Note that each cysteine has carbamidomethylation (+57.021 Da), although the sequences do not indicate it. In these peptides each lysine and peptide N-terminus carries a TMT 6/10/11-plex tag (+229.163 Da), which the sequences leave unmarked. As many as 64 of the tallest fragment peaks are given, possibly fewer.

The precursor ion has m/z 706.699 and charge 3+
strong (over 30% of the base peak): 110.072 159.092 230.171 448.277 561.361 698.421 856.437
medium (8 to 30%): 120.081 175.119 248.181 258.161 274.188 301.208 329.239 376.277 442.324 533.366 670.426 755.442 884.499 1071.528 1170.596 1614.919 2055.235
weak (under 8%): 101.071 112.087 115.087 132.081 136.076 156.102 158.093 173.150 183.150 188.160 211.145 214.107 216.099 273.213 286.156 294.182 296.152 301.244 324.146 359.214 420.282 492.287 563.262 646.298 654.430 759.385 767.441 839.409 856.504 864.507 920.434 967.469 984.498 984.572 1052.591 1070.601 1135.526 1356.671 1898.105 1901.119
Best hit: AFIHWVSQPLM[+15.9949]CEVR
P(correct): 99%
Mods: oxidation on M11; Theoretical neutral mass: 2117.0753 Da; Explained intensity: 83%; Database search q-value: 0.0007; Order not fixed by the main ion series: P9-M11, C12-E13
Peak assignments: 175.119 = y1 | 274.188 = y2 | 563.262 = y4 | 920.434 = y7 | 1135.526 = y9 | 301.208 = b1 | 448.277 = b2 | 561.361 = b3 | 698.421 = b4 | 884.499 = b5 | 492.287 = b6++ | 1070.601 = b7 | 158.093 = y1-NH3 | 646.298 = y5-CH4SO | 759.385 = y6-CH4SO | 856.437 = y7-CH4SO | 984.498 = y8-CH4SO | 1071.528 = y9-CH4SO | 1170.596 = y10-CH4SO | 1356.671 = y11-CH4SO | 1052.591 = b7-H2O | 273.213 = a1 | 420.282 = a2 | 533.366 = a3 | 670.426 = a4 | 856.504 = a5 | 183.150 = int PL-CO | 211.145 = int PL | 216.099 = int SQ | 258.161 = int WV-CO | 286.156 = int WV | 296.152 = int HW-CO | 324.146 = int HW | 101.071 = Imm-Q | 110.072 = Imm-H | 112.087 = Imm-R-NH3 | 120.081 = Imm-F | 159.092 = Imm-W | 230.171 = cleaved tag

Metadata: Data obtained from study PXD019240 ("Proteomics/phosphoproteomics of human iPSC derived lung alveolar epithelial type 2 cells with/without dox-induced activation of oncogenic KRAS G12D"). Taxonomy: Homo sapiens. Recorded for this sample: strain: iPSC line with NKX2-1 GFP and SFTPC tdTomato reporters; material: iPSC-derived alveolar epithelial type 2 cells; genotype: doxycycline-inducible KRAS G12D in AAVS1; extract: whole proteome; tmt mix: doxycycline vs vehicle. Cleavage enzyme: trypsin. Mass spectrometer: Q Exactive HF-X. Fragment peaks have been charge-reduced to 1+ wherever their charge could be determined.